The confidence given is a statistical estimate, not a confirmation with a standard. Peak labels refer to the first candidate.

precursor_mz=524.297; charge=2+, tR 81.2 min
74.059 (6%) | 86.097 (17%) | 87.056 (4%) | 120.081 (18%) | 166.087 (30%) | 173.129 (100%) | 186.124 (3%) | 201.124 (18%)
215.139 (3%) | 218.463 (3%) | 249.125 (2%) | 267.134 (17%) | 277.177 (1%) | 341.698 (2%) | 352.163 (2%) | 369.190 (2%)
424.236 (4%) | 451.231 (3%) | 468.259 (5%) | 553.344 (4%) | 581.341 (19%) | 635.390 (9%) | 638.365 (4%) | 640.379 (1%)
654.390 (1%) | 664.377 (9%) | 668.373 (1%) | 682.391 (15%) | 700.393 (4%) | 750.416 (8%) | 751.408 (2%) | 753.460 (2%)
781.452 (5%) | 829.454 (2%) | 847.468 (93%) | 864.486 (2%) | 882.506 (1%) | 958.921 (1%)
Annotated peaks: [(173.129, "a2"), (847.468, "y7"), (166.087, "y1"), (581.341, "int PDRVL"), (120.081, "imm. F"), (201.124, "b2"), (86.097, "imm. L/I"), (267.134, "y2"), (682.391, "int PDRVLT"), (635.390, "y5"), (750.416, "y6"), (74.059, "imm. T"), (781.452, "b7"), (468.259, "int PDRV"), (424.236, "y7++"), (215.139, "int LT"), (829.454, "y7-H2O"), (753.460, "a7"), (369.190, "int PDR"), (249.125, "y2-H2O"), (668.373, "b6"), (882.506, "b8"), (640.379, "a6")]
Peptide call: SLPDRVLTF (prob. 99%)
Mods: none; Chemical formula: C48H78N12O14; Intensity explained: 90%; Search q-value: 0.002; Protein match: Semaphorin-4F (SEMA4F, O95754); Position in protein: 399-407; Organism: Homo sapiens; Order not shown by the fragments: S1-L2, R5-V6

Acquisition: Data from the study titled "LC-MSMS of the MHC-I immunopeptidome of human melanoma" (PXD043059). The material is from Homo sapiens. Sample conditions: extract: MHC class I immunoprecipitated peptides. The peptides were analyzed without enzymatic digestion. Data were collected on orbitrap.